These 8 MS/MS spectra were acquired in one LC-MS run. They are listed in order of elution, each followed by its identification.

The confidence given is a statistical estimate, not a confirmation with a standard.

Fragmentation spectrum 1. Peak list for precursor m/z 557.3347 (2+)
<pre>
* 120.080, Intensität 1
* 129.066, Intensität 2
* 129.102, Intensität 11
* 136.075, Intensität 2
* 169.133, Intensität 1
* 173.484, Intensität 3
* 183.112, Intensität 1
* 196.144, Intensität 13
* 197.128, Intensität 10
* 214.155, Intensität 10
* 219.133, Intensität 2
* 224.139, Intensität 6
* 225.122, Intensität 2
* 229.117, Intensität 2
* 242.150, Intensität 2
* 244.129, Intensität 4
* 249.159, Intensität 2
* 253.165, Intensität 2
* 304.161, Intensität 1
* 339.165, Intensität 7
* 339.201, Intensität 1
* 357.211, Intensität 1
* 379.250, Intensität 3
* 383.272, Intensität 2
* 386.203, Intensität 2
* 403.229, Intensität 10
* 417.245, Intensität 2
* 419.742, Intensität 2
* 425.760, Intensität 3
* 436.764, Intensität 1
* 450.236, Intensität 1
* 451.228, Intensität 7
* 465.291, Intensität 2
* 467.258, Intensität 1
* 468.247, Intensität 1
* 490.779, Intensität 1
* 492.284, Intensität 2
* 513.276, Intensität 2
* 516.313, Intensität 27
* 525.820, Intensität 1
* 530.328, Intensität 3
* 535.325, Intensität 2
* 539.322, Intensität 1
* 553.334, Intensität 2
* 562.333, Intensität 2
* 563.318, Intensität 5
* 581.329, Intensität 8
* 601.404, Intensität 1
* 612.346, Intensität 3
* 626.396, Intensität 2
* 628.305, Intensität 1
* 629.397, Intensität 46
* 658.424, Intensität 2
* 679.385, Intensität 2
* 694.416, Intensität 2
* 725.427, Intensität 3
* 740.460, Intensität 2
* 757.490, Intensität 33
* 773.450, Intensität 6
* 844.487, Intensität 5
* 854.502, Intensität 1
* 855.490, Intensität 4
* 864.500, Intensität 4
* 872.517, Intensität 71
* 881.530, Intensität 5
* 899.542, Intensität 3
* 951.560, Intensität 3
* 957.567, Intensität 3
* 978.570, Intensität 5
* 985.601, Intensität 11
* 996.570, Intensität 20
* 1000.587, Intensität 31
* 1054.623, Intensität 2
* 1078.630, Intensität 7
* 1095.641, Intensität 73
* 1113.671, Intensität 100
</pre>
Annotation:
403.229 y3 +REV
516.313 y4 +I
629.397 y5 +L
757.490 y6 +K
379.250 y6++
872.517 y7 +D
436.764 y7++
985.601 y8 +L
242.150 b2 +QL
229.117 y2-H2O
386.203 y3-NH3
740.460 y6-NH3
854.502 y7-H2O
855.490 y7-NH3
224.139 b2-H2O
225.122 b2-NH3
339.165 b3-H2O
467.258 b4-H2O
468.247 b4-NH3
581.329 b5-NH3
694.416 b6-NH3
425.760 b7-NH3++
978.570 b8-H2O
214.155 a2
244.129 DK internal
357.211 LDK internal
Proposed peptide: QLDKLIREV
Conf.: confident
Intensity explained: 42%; Protein: Zinc transporter 6 (SLC30A6, Q6NXT4); Order taken from the database: R7-V9
Probable co-eluting peptide: RLNEVIRTL [z=2] - b4 513.276, y5 601.404, b5 612.346, b6 725.427, y7 844.487, b7 881.530, y8 957.567

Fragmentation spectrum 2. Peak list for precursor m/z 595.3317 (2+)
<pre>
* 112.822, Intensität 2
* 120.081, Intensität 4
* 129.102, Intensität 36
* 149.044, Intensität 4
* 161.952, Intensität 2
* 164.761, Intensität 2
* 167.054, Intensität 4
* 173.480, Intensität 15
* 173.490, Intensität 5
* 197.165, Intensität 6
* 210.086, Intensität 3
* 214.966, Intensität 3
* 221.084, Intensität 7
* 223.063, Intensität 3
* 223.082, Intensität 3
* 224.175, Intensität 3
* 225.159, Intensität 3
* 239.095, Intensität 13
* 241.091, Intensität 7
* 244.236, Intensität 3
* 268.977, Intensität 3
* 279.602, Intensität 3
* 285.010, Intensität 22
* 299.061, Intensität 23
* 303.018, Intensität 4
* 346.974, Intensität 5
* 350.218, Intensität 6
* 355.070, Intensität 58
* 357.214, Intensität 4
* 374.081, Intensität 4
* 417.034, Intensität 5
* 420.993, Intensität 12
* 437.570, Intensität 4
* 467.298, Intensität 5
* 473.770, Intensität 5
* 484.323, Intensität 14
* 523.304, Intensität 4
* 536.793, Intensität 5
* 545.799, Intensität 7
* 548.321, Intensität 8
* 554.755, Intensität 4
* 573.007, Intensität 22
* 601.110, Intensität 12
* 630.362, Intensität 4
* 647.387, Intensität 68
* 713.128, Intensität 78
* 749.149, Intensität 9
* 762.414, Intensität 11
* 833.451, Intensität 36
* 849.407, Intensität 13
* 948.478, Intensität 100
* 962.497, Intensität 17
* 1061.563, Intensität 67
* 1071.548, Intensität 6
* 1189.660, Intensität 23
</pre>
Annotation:
484.323 y4
647.387 y5 +Y
762.414 y6 +D
833.451 y7 +A
948.478 y8 +D
1061.563 y9 +L
357.214 b3 +KLD
536.793 b9++
467.298 y4-NH3
630.362 y5-NH3
224.175 b2-H2O
225.159 b2-NH3
1189.660 p
Proposed peptide: KLDADYPLRV
Conf.: confident
Intensity explained: 43%; Protein: Density-regulated protein (DENR, O43583); Order taken from the database: P7-R9

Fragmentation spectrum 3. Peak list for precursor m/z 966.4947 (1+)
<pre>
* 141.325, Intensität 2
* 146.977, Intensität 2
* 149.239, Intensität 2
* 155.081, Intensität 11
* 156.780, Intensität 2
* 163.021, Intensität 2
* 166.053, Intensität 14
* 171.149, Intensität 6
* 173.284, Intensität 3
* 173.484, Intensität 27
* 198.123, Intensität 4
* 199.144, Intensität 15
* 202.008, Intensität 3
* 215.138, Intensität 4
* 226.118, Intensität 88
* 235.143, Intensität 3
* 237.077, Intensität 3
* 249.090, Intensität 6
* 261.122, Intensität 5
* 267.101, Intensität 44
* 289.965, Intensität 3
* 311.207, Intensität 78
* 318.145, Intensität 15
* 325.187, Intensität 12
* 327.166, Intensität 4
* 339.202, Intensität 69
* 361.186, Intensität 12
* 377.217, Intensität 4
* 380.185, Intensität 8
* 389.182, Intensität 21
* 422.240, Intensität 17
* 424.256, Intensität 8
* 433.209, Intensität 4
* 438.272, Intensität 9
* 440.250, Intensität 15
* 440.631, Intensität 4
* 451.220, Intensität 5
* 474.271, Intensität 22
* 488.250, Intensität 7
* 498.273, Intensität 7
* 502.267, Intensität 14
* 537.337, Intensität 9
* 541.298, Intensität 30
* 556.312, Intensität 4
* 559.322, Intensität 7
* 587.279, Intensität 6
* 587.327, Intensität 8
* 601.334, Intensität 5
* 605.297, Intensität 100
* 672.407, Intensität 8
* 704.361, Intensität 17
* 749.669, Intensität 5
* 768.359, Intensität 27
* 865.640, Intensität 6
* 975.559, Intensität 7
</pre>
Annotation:
166.053 y1 +M[Oxidation]
267.101 y2 +T
380.185 y3 +I
451.220 y4 +A
605.297 y6 +PG
768.359 y7 +Y
199.144 b2 +VV
249.090 y2-H2O
433.209 y4-H2O
541.298 y6-CH4SO
587.279 y6-H2O
704.361 y7-CH4SO
498.273 b5-H2O
171.149 a2
226.118 PGA internal
318.145 YPG internal
339.202 PGAI internal
389.182 YPGA internal
440.250 PGAIT internal
Proposed peptide: VVYPGAITM[Oxidation]
Conf.: confident
Intensity explained: 60%; Protein: Transcription factor SOX-6 (SOX6, P35712); Order taken from the database: P4-G5

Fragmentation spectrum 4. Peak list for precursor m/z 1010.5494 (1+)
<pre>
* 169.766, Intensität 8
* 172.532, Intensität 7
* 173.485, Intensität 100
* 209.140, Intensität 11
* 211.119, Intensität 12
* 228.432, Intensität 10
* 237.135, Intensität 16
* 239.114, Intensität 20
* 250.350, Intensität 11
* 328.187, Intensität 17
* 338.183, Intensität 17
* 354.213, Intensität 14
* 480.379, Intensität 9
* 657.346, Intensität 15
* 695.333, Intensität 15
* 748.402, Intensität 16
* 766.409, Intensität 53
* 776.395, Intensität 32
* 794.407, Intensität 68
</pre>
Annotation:
354.213 y3 +HVV
328.187 b3 +VLD
657.346 b6 +LDT
794.407 b7 +H
776.395 b7-H2O
766.409 a7
338.183 THV internal
Proposed peptide: VLDLDTHVV
Conf.: probable
Intensity explained: 48%; Protein: Immediate early response gene 5-like protein (IER5L, Q5T953); Order taken from the database: V1-D3, L4-T6

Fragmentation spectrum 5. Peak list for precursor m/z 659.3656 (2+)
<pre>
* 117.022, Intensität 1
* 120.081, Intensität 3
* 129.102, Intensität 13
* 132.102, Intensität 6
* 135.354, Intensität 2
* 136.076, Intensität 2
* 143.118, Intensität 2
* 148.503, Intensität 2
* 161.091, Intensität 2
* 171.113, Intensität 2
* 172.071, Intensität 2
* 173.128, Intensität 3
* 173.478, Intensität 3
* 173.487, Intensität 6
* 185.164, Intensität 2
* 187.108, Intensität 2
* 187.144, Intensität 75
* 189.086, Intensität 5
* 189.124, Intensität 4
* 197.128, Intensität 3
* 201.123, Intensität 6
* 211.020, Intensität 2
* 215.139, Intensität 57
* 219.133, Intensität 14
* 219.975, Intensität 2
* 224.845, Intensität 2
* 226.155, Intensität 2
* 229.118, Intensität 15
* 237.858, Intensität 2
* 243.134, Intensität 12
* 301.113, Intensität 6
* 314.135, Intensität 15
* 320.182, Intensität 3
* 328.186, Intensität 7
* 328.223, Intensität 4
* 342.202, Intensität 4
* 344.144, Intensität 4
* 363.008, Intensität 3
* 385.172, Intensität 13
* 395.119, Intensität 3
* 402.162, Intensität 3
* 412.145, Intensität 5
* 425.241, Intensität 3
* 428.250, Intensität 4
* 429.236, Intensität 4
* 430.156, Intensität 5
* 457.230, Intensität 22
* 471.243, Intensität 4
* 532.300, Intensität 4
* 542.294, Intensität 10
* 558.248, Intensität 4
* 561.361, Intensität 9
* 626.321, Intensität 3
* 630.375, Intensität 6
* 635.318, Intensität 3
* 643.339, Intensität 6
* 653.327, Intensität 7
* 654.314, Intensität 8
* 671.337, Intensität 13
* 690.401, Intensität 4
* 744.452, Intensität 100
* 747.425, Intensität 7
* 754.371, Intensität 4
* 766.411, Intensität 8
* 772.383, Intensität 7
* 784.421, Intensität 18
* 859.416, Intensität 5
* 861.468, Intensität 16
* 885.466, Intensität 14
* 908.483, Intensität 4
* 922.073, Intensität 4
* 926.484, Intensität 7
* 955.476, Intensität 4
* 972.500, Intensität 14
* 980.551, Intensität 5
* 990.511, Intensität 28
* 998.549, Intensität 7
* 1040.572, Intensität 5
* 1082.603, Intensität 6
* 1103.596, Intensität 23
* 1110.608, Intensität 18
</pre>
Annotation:
132.102 y1 +L
219.133 y2 +S
320.182 y3 +T
561.361 y5 +KI
690.401 y6 +E
747.425 y7 +G
861.468 y8 +N
990.511 y9 +E
1103.596 y10 +I
215.139 b2 +TL
328.223 b3 +I
885.466 b8
998.549 b9 +I
201.123 y2-H2O
972.500 y9-H2O
197.128 b2-H2O
980.551 b9-H2O
187.144 a2
301.113 ENG internal
428.250 GEKI internal
430.156 ENGE internal
Proposed peptide: TLIENGEKITSL
Conf.: confident
Intensity explained: 41%; Protein: Nuclear pore glycoprotein p62 (NUP62, P37198); Order taken from the database: T1-L2

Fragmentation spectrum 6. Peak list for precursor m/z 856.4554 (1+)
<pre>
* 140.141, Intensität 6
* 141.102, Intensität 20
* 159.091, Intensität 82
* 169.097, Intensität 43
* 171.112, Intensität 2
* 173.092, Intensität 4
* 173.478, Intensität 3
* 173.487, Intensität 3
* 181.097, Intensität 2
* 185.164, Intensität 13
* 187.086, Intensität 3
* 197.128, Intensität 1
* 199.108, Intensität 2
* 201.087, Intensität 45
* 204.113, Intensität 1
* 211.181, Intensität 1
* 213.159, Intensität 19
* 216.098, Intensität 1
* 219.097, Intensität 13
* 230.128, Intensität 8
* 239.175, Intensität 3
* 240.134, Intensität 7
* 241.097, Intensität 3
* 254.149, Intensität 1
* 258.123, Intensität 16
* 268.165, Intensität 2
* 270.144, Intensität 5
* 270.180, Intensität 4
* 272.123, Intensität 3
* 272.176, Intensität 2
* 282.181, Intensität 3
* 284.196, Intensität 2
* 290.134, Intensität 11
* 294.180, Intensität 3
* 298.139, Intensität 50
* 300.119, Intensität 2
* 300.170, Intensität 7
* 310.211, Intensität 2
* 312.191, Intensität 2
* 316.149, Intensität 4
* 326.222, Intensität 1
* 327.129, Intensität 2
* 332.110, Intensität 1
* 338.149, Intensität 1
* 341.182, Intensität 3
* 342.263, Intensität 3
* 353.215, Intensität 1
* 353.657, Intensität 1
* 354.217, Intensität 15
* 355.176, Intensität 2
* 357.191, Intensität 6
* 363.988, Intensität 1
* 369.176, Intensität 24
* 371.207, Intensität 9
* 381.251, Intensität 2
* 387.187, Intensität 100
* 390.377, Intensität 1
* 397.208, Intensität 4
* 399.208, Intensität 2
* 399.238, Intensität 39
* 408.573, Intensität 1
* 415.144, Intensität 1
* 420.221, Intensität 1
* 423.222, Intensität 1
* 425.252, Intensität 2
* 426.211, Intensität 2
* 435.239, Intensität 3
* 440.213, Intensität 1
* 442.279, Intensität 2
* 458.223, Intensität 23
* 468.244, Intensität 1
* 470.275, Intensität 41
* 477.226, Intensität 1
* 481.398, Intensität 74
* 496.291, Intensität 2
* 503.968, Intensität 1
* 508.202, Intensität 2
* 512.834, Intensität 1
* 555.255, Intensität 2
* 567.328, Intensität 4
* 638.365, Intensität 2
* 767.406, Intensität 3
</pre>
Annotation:
219.097 y2 +EA
290.134 y3 +A
387.187 y4 +P
458.223 y5 +A
213.159 b2 +VL
399.238 b3 +W
470.275 b4 +A
567.328 b5 +P
638.365 b6 +A
767.406 b7 +E
201.087 y2-H2O
272.123 y3-H2O
369.176 y4-H2O
440.213 y5-H2O
185.164 a2
442.279 a4
141.102 AP-CO internal
169.097 AP internal
230.128 WA-CO internal
240.134 APA internal
258.123 WA internal
272.176 LW-CO internal
298.139 PAE internal
300.170 LW internal
355.176 WAP internal
371.207 LWA internal
426.211 WAPA internal
159.091 immonium W
Proposed peptide: VLWAPAEA
Conf.: confident
Intensity explained: 74%; Protein: Sphingomyelin phosphodiesterase (SMPD1, P17405); Order taken from the database: V1-L2

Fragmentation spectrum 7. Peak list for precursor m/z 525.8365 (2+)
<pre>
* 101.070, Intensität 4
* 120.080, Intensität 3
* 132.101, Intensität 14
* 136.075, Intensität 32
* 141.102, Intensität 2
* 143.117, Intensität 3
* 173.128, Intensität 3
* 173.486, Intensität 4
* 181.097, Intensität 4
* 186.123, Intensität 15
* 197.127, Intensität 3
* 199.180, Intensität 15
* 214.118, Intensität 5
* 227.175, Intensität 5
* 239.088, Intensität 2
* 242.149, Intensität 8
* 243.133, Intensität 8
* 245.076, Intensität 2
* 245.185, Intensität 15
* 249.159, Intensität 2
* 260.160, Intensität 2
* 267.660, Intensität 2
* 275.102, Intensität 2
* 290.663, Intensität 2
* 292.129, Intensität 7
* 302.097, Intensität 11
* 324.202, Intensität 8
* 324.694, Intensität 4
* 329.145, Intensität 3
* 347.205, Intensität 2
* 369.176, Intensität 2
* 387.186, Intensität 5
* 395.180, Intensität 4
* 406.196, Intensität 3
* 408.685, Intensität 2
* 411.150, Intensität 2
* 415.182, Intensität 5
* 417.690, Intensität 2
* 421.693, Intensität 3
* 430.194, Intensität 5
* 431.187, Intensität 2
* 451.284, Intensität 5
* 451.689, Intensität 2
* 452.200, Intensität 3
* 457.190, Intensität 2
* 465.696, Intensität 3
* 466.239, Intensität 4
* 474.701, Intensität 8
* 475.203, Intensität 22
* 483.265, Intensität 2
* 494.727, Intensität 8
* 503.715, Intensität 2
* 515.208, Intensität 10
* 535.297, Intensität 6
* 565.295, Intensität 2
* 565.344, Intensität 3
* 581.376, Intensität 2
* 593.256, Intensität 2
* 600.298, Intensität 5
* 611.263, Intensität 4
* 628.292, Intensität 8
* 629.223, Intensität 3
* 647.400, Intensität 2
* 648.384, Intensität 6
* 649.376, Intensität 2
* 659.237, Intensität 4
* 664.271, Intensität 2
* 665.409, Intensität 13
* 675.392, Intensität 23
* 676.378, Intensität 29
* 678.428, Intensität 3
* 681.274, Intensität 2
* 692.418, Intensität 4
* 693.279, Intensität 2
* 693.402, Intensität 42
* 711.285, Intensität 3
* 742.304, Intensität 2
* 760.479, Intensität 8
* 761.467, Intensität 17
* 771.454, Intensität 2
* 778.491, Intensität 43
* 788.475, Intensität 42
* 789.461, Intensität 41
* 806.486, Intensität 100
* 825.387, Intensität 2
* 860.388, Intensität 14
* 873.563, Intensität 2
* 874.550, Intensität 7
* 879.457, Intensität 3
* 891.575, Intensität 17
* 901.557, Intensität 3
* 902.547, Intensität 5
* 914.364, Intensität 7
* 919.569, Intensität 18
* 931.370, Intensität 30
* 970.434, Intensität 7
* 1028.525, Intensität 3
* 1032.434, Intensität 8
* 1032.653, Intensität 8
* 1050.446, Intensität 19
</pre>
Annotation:
132.101 y1 +I
245.185 y2 +L
483.265 b4
290.663 b5++ +P
693.402 b6 +I
347.205 b6++
806.486 b7 +L
919.569 b8 +L
227.175 y2-H2O
466.239 b4-NH3
675.392 b6-H2O
676.378 b6-NH3
788.475 b7-H2O
789.461 b7-NH3
901.557 b8-H2O
902.547 b8-NH3
451.284 b8-H2O++
101.070 a1
665.409 a6
778.491 a7
891.575 a8
565.344 PRTPI internal
678.428 PRTPIL internal
Proposed peptide: QPRTPILLI
Conf.: confident
Intensity explained: 50%; Protein: Protein-lysine 6-oxidase (LOX, P28300); Order taken from the database: Q1-T4

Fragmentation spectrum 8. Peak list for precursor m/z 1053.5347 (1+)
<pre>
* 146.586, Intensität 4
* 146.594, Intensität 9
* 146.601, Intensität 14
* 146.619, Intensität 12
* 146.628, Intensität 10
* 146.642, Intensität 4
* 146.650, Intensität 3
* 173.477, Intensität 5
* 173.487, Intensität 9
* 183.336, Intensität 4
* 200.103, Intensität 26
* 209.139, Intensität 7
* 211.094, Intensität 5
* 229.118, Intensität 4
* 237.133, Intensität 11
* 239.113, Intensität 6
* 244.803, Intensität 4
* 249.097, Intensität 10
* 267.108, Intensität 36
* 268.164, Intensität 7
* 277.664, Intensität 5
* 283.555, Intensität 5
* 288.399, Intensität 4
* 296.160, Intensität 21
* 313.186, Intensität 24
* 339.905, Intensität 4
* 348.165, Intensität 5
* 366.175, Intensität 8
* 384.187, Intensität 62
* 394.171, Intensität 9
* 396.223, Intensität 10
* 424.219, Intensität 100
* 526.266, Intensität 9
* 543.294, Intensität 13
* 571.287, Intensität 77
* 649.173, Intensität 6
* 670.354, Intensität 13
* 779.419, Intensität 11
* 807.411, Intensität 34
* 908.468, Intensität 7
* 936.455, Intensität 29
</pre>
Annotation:
384.187 y3 +HEV
296.160 b3 +[Gln->pyro-Glu]-QLA
424.219 b4 +Q
571.287 b5 +F
670.354 b6 +V
807.411 b7 +H
936.455 b8 +E
229.118 y2-H2O
366.175 y3-H2O
268.164 a3
396.223 a4
543.294 a5
779.419 a7
200.103 AQ internal
209.139 VH-CO internal
237.133 VH internal
239.113 HE-CO internal
249.097 HE-H2O internal
267.108 HE internal
313.186 LAQ internal
Proposed peptide: [Gln->pyro-Glu]-QLAQFVHEV
Conf.: confident
Intensity explained: 79%; Order taken from the database: Q1-A3

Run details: This one is from Homo sapiens. These are peptides measured without any protease digest. Instrument used: Orbitrap Fusion.